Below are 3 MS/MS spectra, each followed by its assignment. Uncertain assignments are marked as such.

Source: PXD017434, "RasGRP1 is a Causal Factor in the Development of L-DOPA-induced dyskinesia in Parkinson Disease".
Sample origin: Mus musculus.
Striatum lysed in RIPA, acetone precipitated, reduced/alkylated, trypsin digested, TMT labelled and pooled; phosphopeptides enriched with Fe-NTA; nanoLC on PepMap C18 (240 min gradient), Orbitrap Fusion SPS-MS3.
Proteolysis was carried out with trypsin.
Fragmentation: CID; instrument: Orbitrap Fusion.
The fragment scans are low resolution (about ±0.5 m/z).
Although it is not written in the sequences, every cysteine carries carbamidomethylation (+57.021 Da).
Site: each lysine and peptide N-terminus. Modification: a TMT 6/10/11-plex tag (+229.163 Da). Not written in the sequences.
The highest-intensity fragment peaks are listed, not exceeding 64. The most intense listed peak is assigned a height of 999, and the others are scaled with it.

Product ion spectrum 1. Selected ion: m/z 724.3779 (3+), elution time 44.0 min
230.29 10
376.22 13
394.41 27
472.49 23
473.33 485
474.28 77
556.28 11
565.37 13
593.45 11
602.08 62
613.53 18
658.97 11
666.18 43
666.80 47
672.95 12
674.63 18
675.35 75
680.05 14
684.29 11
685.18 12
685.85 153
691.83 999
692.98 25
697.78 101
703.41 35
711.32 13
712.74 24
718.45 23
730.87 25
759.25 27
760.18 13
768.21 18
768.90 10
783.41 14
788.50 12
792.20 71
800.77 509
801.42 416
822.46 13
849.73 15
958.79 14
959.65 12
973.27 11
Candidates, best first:
#1 KAEGAGTEEEGT[Phospho]PK, high, 99%
Mods: phosphorylation on T12
Theoretical neutral mass: 2170.1127 Da
From protein: Brain acid soluble protein 1 (Basp1, Q91XV3)
Position in protein: 25-38
Observed mass: 2170.112 Da
Annotated peaks:
b3++ 394.41
y2 473.33
y2 iso1 474.28
b8++ 602.08
parent-H3PO4+++ 691.83
parent-H2O+++ 718.45
b10++ 730.87
b12-H3PO4++ 800.77

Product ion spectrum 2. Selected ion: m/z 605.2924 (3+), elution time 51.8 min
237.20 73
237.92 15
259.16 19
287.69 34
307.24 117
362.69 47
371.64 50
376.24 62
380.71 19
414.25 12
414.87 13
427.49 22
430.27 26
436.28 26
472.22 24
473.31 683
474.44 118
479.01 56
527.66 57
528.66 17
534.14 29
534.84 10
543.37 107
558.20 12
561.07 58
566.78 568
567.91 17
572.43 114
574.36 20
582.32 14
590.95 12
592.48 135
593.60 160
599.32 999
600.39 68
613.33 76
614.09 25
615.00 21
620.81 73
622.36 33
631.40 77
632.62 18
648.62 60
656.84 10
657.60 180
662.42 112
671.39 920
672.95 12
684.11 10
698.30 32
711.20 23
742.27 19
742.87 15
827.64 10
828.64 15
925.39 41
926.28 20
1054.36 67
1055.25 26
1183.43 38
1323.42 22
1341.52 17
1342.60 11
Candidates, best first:
#1 AEGAGT[Phospho]EEEGTPK, high, 99%
Mods: phosphorylation on T6
Theoretical neutral mass: 1812.8548 Da
From protein: Brain acid soluble protein 1 (Basp1, Q91XV3)
Position in protein: 26-38
Observed mass: 1812.855 Da
Annotated peaks:
y2++ 237.20
y3++ 287.69
y4-H2O++ 307.24
y1 376.24
b2 430.27
y6-H2O++ 436.28
y2 473.31
y2 iso1 474.44
b8-H3PO4++ 479.01
b8++ 527.66
b9-H3PO4++ 543.37
b9++ 592.48
parent-H2O+++ 599.32
y4-H2O 613.33
b10++ 620.81
b11-H3PO4++ 622.36
y4 631.40
b11-H2O++ 662.42
b11++ 671.39
b6-H3PO4 698.30
b7 925.39
b7 iso1 926.28
b8 1054.36
b8 iso1 1055.25
b9 1183.43
b11-H2O 1323.42
b11 1341.52
b11 iso1 1342.60

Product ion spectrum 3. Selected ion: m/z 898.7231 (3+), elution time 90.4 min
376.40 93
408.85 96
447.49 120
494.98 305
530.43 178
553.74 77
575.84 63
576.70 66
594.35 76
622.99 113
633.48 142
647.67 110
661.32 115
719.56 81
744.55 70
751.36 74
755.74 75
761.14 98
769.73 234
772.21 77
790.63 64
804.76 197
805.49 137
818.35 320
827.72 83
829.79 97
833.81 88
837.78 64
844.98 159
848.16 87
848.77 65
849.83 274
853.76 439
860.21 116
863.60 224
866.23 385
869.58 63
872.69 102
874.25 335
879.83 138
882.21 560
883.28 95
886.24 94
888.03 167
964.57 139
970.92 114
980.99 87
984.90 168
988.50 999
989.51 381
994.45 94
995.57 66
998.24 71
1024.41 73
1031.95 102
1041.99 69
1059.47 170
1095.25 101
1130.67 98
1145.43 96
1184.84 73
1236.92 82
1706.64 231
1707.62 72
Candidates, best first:
#1 AGEAS[Phospho]AES[Phospho]TGAADGAAPEEGEAK, medium, 65%
#2 AGEAS[Phospho]AEST[Phospho]GAADGAAPEEGEAK, very low, 25%
#3 AGEASAES[Phospho]T[Phospho]GAADGAAPEEGEAK, very low, 10%
Localization is not certain.
From protein: Brain acid soluble protein 1 (Basp1, Q91XV3)
Position in protein: 124-146
Observed mass: 2693.147 Da
Annotated peaks under the best match:
y1 376.40
y2 447.49
y7++ 494.98
y8++ or a4 530.43
b10-H3PO4++ 576.70
y10++ 594.35
y4 633.48
b12-H3PO4++ 647.67
b11++ 661.32
y5-H2O 744.55
y14++ 751.36
b15-H3PO4++ 769.73
b16-H3PO4++ 804.76
b15++ 818.35
b16-H2O++ 844.98
b16++ 853.76
parent-H3PO4+++ 866.23
y7 988.50
y7 iso1 989.51
b8-H3PO4 994.45
b8-H3PO4 iso1 995.57
y8 1059.47
y9 1130.67
b16 1706.64
b16 iso1 1707.62